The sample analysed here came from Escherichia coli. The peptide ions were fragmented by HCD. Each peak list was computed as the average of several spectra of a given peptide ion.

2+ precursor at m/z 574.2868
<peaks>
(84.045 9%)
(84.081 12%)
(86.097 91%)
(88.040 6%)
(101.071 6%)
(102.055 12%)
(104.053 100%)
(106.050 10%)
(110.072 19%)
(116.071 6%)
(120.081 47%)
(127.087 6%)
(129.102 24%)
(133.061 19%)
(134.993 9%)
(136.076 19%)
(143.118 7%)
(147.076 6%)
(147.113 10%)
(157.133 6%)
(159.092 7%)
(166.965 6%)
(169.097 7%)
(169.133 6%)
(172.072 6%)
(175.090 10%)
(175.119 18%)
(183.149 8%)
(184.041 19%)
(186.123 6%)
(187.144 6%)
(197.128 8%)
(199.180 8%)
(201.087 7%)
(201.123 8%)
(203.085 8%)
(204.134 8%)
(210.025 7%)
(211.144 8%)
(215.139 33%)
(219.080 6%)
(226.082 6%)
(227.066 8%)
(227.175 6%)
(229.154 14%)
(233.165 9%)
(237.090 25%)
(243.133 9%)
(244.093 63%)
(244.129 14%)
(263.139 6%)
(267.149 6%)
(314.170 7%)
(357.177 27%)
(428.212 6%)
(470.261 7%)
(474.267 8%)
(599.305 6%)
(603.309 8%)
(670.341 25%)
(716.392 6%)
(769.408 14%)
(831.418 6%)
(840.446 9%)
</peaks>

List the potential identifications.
{"DQIIEAVAAMS": 0.99}

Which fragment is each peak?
{"84.045": "imm. E-H2O", "86.097": "imm. L/I", "88.040": "a1", "101.071": "imm. Q", "102.055": "imm. E", "104.053": "imm. M", "106.050": "y1", "175.090": "internal-AM-CO", "199.180": "internal-II-CO", "201.087": "internal-EA", "203.085": "internal-AM", "215.139": "internal-IE-CO", "219.080": "y2-H2O", "226.082": "b2-H2O", "227.066": "b2-NH3", "227.175": "internal-II", "237.090": "y2", "243.133": "internal-IE", "244.093": "b2", "314.170": "internal-IEA", "357.177": "b3", "470.261": "b4", "599.305": "b5", "670.341": "b6", "769.408": "b7", "840.446": "b8"}